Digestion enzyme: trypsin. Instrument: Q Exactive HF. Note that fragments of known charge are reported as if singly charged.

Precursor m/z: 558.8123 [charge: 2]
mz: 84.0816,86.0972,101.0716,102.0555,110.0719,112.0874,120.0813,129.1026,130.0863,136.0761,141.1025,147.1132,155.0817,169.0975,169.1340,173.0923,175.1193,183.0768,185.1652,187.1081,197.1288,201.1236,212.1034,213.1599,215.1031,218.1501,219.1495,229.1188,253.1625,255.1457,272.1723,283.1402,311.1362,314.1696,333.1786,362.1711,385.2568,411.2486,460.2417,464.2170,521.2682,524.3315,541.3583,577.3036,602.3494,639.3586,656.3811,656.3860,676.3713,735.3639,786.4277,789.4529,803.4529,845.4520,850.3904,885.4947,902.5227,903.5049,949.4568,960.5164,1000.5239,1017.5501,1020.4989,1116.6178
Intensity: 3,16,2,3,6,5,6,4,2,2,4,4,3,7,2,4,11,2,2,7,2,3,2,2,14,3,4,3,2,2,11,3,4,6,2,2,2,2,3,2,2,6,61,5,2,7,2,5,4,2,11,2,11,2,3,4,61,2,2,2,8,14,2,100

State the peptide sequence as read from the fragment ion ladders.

The uncharged mass of the precursor at m/z 558.8123 (2+) is 1115.610 Da.

From a start of water plus a proton (19.018), the y ions read from the C-terminal end:
y1 175.1193: +156.1015 = R
y2 272.1723: +97.0530 = P
y4 541.3583: +269.1860 = a gap (could be L/I + R, in either order)
y5 656.3860: +115.0277 = D
y6 803.4529: +147.0669 = F
y7 902.5227: +99.0698 = V
y8 1017.5501: +115.0274 = D
Between the last y ion and the whole peptide (MH+): 99.07 = V

We read the b series from the N-terminus, starting from a proton (1.007):
b2 215.1031: +214.0958 = a gap (could be D + V, in either order)
b3 314.1696: +99.0665 = V
b? 845.4520: +531.2824 = an unresolved gap
End of the b ladder to MH+ - H2O: 253.15 = a gap (could be P + R, in either order)

What the steps support is VDVFD[269.1860 Da]PR; they leave the rest open.

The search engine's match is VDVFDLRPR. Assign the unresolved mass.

LR accounts for the 269.1860 gap (calc. 269.185).
Its calculated mass is 1115.609 Da, and the precursor gives 1115.610.

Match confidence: 99%
Assigned peaks: 86.0972 is L/I immonium | 112.0874 is R-17 immonium | 120.0813 is F immonium | 175.1193 is y1 | 187.1081 is a2 | 201.1236 is int(DL-28) | 215.1031 is b2 | 229.1188 is int(DL) | 255.1457 is y2-17 | 272.1723 is y2 | 314.1696 is b3 | 362.1711 is int(DVF) | 411.2486 is y3-17 | 524.3315 is y4-17 | 541.3583 is y4 | 639.3586 is y5-17 | 656.3860 is y5 | 786.4277 is y6-17 | 803.4529 is y6 | 845.4520 is b7 | 885.4947 is y7-17 | 902.5227 is y7 | 1000.5239 is y8-17 | 1017.5501 is y8 | 1116.6178 is precursor